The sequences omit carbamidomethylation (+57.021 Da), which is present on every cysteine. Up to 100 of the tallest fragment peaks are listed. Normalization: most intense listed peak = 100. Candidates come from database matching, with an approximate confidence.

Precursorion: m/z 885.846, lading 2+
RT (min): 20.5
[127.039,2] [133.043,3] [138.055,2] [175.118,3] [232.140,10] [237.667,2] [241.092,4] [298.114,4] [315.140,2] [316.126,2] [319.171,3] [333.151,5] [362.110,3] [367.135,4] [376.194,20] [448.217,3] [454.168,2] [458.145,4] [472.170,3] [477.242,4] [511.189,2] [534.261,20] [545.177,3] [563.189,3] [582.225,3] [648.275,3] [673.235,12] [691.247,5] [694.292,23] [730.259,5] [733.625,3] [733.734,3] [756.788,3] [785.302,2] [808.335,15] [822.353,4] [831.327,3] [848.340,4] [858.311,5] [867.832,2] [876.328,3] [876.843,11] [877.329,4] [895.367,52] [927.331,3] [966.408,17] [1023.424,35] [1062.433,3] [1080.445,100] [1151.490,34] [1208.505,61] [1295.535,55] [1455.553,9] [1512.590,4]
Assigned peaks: 175.118 -> y1; 232.140 -> y2; 319.171 -> y3; 376.194 -> y4; 477.242 -> y5; 534.261 -> y6; 694.292 -> y7; 808.335 -> y8; 895.367 -> y9; 966.408 -> y10; 1023.424 -> y11; 1080.445 -> y12; 1151.490 -> y13; 1208.505 -> y14; 1295.535 -> y15; 648.275 -> y15^2; 1455.553 -> y16; 1512.590 -> y17; 756.788 -> y17^2; 785.302 -> y18^2; 316.126 -> b5; 563.189 -> b7; 691.247 -> b9; 876.328 -> b12; 1062.433 -> y12-H2O; 848.340 -> y20-H2O^2; 241.092 -> b4-H2O; 298.114 -> b5-H2O; 458.145 -> b6-H2O; 545.177 -> b7-H2O; 673.235 -> b9-H2O; 730.259 -> b10-H2O; 858.311 -> b12-H2O; 876.843 -> precursor-H2O^2; 877.329 -> precursor-NH3^2; 362.110 -> int SNC; 133.043 -> C(cam) immonium
Hits:
#1 GGSGGCSGAGGASNCGTGSGR (secure)
Elemental formula: C62H103N27O30S2
Monoisotopic mass: 1769.6806 Da
Intensity explained: 92%
Source protein: Signal peptidase complex subunit 2 (SPCS2, Q15005)
Species: Homo sapiens
Order not shown by the fragments: G1-S3

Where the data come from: Origin (species): Homo sapiens. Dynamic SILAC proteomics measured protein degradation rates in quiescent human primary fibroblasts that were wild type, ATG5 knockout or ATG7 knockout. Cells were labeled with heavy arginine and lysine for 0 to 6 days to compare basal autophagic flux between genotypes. Fragmentation | HCD.